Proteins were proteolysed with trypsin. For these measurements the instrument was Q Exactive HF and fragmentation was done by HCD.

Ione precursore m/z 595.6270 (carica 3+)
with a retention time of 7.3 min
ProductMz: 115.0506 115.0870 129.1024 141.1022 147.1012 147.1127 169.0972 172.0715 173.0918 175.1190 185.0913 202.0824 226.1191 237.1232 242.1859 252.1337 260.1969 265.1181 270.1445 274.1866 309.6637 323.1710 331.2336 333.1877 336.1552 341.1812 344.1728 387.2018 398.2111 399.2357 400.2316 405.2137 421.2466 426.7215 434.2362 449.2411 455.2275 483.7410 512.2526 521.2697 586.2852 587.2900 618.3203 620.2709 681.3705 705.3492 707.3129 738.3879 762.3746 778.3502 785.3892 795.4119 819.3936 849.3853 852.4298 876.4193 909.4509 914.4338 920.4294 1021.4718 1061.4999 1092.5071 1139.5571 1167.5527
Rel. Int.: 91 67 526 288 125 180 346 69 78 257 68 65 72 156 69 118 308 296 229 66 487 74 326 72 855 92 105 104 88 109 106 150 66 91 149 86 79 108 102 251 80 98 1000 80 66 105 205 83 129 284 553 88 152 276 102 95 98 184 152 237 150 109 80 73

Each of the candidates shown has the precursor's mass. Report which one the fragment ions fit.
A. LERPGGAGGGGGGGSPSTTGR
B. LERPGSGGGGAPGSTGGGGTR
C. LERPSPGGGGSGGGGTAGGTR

A, sequence LERPGGAGGGGGGGSPSTTGR.

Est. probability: 99%
Fragment annotation:
* 172.07 = internal GGG
* 175.12 = y1+
* 202.08 = internal GGS
* 252.13 = y5-H2O++
* 309.66 = y6++
* 333.19 = y3+
* 344.17 = y7-H2O++
* 398.21 = b9++
* 399.24 = b3+
* 426.72 = b10++
* 434.24 = y4+
* 455.23 = b11++
* 483.74 = b12++
* 512.25 = b13++
* 521.27 = y5+
* 618.32 = y6+
* 681.37 = b7+
* 705.35 = y7+
* 738.39 = b8+
* 762.37 = y8+
* 795.41 = b9+
* 819.39 = y9+
* 852.43 = b10+
* 876.42 = y10+
* 909.45 = b11+
* 1139.56 = a15+
* 1167.55 = b15+